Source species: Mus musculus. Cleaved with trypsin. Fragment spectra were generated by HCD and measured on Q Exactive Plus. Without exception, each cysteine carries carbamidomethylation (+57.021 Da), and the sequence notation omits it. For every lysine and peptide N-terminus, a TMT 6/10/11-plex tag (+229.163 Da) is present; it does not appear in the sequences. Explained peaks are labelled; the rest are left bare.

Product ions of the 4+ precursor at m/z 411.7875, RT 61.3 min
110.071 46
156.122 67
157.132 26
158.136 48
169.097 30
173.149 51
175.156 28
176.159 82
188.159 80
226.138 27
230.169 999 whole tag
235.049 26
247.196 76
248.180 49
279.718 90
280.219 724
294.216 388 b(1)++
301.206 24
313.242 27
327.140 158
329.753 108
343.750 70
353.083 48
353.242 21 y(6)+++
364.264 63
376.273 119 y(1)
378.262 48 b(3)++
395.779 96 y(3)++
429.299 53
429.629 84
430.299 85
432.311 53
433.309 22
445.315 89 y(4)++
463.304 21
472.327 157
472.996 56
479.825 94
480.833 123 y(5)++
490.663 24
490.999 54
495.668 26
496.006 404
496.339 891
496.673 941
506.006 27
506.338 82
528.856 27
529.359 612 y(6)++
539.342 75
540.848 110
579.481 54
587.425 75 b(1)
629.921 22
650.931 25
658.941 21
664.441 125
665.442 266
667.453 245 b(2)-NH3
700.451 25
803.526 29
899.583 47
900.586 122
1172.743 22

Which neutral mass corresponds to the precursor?
The expression (m/z − 1.00728) × 4 evaluates to 1643.121 Da.

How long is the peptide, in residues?
Number of residues: 7.

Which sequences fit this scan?
  KPAVGKK - 98%

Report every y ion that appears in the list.
y1, y3, y4, y5 and y6.

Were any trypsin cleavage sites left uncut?
1 skipped, after K6.

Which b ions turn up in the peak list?
b1 and b3.

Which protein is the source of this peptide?
Large ribosomal subunit protein uL4 (Rpl4, Q9D8E6), residues 378 to 384.